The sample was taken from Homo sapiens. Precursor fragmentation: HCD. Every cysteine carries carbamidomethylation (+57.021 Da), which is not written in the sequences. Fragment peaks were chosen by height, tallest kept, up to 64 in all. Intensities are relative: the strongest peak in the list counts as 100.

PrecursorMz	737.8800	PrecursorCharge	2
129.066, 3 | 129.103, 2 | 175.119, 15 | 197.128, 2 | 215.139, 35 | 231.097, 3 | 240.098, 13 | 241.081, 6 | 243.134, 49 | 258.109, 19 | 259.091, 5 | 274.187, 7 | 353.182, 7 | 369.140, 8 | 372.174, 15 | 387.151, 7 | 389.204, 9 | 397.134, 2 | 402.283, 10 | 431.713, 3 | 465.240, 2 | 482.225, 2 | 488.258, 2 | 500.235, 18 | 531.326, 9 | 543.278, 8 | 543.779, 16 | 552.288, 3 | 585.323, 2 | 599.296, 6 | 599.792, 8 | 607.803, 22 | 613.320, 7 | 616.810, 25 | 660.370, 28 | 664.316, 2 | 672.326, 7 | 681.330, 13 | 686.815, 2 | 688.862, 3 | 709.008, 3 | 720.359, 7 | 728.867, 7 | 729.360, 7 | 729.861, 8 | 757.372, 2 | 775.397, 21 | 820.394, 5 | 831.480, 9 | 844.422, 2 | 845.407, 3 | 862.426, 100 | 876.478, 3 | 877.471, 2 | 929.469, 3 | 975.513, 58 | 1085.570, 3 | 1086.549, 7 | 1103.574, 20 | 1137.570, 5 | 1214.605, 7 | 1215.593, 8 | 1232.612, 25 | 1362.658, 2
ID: LEEQLSDEEKVR (0.90)
Chemical formula: C61H103N17O25 | Error: +9.7 ppm | Explained intensity: 87% | Protein: F-actin-capping protein subunit alpha-2 (CAPZA2, P47755) | Residues: 4-15 | Residues whose order the peaks leave open: none
Fragment annotation: 862.43 (y7), 975.51 (y8), 243.13 (b2), 215.14 (a2), 660.37 (y5), 616.81 (y10^2+), 1232.61 (y10), 607.80 (y10-18^2+), 775.40 (y6), 1103.57 (y9), 258.11 (internal-EQ), 500.24 (b4), 543.78 (y9-17^2+), 372.17 (b3), 175.12 (y1), 681.33 (y11^2+), 240.10 (internal-EQ-18), 402.28 (y3), 531.33 (y4), 729.86 (p-17^2+ isotope), 1215.59 (y10-17), 369.14 (internal-EEQ-18), 543.28 (y9-18^2+), 613.32 (b5), 1086.55 (y9-17), 672.33 (y11-18^2+), 274.19 (y2), 387.15 (internal-EEQ), 728.87 (p-18^2+), 1214.61 (y10-18), 729.36 (p-17^2+), 241.08 (internal-EE-18), 259.09 (internal-EE), 845.41 (y7-17), 552.29 (y9^2+), 431.71 (y7^2+), 231.10 (internal-EE-28), 844.42 (y7-18), 585.32 (a5), 488.26 (y8^2+), 482.23 (b4-18)